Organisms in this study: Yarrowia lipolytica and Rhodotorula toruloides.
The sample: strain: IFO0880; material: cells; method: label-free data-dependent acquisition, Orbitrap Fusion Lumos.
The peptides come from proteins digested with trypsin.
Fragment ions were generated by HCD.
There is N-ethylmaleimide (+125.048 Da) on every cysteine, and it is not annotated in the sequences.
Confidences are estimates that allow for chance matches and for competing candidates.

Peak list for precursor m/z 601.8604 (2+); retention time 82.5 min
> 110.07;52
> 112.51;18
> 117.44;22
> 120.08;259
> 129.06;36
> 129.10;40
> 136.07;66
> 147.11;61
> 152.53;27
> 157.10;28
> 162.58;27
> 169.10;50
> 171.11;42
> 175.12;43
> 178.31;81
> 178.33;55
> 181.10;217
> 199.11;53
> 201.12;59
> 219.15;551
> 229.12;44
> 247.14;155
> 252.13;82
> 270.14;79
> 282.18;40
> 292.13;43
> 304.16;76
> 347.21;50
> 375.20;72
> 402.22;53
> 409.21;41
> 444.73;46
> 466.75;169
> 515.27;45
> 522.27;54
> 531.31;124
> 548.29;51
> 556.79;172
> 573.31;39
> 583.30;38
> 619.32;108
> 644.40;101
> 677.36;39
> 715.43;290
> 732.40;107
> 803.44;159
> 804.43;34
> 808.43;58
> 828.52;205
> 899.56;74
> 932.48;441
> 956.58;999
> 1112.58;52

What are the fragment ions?
956.58	y10
219.15	a2
715.43	y7
120.08	F immonium
828.52	y8
247.14	b2
531.31	y5
644.40	y6
304.16	b3
899.56	y9
375.20	b4
147.11	y1
201.12	internal DL-CO
347.21	a4
229.12	internal DL
171.11	internal LG
129.10	y1-H2O
129.06	internal GA
157.10	internal VG

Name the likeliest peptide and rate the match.
FVGALALGDLVK
P(correct): 99%
Runners-up: n/a

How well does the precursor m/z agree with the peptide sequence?
-0.7 ppm, based on a calculated m/z of 601.8608.

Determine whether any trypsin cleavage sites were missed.
None.